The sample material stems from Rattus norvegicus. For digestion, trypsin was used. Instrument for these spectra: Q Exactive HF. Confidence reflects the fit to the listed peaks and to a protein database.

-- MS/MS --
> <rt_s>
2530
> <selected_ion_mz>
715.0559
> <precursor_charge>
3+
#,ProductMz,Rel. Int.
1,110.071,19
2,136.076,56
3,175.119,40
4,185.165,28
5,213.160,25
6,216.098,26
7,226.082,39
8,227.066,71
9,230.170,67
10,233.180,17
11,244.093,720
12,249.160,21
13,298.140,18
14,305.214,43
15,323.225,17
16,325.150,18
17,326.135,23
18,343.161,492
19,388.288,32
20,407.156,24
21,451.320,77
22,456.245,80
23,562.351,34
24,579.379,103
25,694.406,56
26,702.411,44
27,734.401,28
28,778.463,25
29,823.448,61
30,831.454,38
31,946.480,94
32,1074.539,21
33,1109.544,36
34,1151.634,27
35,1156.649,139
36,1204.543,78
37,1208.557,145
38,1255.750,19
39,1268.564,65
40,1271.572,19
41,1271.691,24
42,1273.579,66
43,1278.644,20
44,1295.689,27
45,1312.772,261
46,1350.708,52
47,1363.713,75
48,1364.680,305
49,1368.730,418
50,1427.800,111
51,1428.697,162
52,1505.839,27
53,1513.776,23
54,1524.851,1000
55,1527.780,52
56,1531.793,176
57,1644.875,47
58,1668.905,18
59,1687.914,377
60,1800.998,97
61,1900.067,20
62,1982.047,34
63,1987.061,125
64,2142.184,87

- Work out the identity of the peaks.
  451.32 is y1 +K[+304.2071]; 579.38 is y2 +Q; 694.41 is y3 +D; 823.45 is y4 +E; 1255.75 is y5 +K[+304.2071]; 1312.77 is y6 +G; 1427.80 is y7 +D; 1524.85 is y8 +P; 1687.91 is y9 +Y; 1801.00 is y10 +I; 1900.07 is y11 +V; 244.09 is b2 +DQ; 343.16 is b3 +V; 456.25 is b4 +I; 562.35 is y2-NH3; 226.08 is b2-H2O; 227.07 is b2-NH3; 325.15 is b3-H2O; 326.14 is b3-NH3; 216.10 is a2; 185.17 is int VI-CO; 213.16 is int VI; 702.41 is int PDGK[+304.2071]; 734.40 is int DGK[+304.2071]E; 831.45 is int PDGK[+304.2071]E; 946.48 is int PDGK[+304.2071]ED; 136.08 is imm Y; 305.21 is whole tag

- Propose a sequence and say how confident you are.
  DQVIYPDGK[+304.2071]EDQK[+304.2071]
Posterior probability: 99%

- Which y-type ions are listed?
  y1, y2, y3, y4, y5, y6, y7, y8, y9, y10 and y11.

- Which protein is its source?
  ATP-binding cassette sub-family D member 3 (Abcd3, P16970), residues 521 to 533.

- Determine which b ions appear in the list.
  b2, b3 and b4.